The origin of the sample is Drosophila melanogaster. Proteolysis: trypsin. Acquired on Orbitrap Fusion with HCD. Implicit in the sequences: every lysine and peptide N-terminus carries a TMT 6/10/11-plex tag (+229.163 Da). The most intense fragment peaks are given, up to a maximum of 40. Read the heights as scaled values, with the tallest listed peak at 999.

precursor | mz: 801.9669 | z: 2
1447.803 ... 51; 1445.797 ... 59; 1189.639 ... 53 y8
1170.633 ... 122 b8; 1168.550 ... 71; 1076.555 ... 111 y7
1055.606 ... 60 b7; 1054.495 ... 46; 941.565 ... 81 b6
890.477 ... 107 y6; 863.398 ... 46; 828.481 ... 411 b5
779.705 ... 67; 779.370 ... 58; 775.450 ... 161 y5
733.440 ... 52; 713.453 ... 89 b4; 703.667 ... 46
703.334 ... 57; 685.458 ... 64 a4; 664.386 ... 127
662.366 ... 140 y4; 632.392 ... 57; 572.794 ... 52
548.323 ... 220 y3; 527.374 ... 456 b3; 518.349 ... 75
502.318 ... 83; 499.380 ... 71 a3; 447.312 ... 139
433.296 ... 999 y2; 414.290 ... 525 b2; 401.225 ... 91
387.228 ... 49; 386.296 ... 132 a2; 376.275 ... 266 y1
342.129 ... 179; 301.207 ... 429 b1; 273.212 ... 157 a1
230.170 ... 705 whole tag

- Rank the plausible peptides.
  ALLWDLNDGK, 99%